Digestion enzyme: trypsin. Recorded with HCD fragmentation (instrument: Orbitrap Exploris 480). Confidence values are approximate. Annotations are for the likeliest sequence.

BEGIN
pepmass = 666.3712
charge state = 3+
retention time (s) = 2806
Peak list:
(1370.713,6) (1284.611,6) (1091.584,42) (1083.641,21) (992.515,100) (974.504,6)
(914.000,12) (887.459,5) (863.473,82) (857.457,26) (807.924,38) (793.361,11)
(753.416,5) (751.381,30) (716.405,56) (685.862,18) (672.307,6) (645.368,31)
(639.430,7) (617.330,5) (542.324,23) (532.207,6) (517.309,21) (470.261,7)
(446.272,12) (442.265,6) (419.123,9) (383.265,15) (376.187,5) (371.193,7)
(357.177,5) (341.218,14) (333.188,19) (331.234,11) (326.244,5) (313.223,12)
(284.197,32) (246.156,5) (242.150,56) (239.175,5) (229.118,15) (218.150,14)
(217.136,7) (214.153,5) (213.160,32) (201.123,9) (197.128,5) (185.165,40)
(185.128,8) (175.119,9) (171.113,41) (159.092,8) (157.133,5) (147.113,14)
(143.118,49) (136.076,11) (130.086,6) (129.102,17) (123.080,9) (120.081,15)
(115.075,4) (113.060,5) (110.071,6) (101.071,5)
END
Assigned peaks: 147.113 y1 +K, 218.150 y2 +A, 331.234 y3 +L, 1083.641 y10, 542.324 y10^2, 1370.713 y13 +GDD, 685.862 y13^2, 751.381 y14^2 +M, 807.924 y15^2 +I, 857.457 y16^2 +V, 914.000 y17^2 +I, 171.113 b2 +AV, 284.197 b3 +I, 383.265 b4 +V, 129.102 y1-18, 130.086 y1-17, 201.123 y2-17, 313.223 y3-18, 143.118 a2, 326.244 int(IVI), 419.123 int(MGDD)
Possible identities:
- AVIVIMGDDPKEDLAVLAK (99%)
PTMs: none; Elemental formula: C89H153N21O28S; Theoretical neutral mass: 1996.0915 Da; Error: +0.2 ppm; Cleavages seen: 9 of 18; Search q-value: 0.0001; Observed mass: 1996.092 Da
Looks chimeric with: AGIVEFAQALSAR (2+), giving 175.119 y1, 242.150 b3, 246.156 y2, 333.188 y3, 341.218 b4, 446.272 y4, 470.261 b5, 517.309 y5, 617.330 b6, 645.368 y6, 716.405 y7, 863.473 y8, 887.459 b9, 992.515 y9, 1091.584 y10